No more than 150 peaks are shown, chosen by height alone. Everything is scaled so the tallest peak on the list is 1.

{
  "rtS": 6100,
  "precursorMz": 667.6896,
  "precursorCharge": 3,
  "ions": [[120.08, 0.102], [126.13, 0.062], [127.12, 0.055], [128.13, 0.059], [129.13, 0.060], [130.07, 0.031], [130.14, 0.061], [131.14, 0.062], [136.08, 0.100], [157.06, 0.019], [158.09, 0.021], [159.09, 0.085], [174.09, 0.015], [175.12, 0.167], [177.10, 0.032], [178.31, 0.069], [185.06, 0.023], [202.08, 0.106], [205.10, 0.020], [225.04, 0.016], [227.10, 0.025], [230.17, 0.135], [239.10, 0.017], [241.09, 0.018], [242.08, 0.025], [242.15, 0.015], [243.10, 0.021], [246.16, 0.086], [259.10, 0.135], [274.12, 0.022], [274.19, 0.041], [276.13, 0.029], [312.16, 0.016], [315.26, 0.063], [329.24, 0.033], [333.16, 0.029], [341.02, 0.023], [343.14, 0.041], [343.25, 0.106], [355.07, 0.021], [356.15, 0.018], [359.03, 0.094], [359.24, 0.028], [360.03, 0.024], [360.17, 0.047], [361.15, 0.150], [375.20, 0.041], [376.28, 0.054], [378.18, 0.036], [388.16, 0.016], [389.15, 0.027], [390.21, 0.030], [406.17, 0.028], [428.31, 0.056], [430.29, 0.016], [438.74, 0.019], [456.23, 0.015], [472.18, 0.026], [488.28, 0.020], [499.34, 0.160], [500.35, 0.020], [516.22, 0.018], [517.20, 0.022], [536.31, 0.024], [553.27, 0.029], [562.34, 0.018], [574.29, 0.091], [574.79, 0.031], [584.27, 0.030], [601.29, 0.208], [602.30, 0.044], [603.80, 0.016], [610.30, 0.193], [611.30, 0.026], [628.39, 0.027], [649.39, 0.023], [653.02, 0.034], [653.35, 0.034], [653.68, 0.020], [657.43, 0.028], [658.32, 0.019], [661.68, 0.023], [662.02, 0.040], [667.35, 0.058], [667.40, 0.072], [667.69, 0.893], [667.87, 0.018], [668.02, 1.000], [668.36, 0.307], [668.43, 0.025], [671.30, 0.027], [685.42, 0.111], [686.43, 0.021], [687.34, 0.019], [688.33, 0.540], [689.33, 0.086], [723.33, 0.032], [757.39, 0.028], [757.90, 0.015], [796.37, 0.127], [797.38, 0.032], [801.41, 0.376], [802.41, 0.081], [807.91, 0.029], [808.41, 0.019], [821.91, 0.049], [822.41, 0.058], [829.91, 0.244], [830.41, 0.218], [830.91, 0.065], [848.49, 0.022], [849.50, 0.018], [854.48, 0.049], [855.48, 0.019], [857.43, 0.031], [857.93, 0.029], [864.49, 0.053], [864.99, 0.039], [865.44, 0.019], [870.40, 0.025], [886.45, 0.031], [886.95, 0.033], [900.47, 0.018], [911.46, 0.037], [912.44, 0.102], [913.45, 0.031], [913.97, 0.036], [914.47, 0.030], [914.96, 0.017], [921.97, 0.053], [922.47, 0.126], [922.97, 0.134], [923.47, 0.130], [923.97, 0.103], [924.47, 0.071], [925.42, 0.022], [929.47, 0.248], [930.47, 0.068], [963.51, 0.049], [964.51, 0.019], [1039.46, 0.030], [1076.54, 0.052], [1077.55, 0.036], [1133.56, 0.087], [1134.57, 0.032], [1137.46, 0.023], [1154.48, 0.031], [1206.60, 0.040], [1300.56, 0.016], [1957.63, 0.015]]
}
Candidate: unassigned
Precursor neutral mass: 2000.047 Da

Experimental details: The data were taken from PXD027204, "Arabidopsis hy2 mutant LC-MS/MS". Material from Arabidopsis thaliana was analysed. Protein digestion was performed with trypsin. Note that the data were acquired on Orbitrap Fusion Lumos with HCD fragmentation.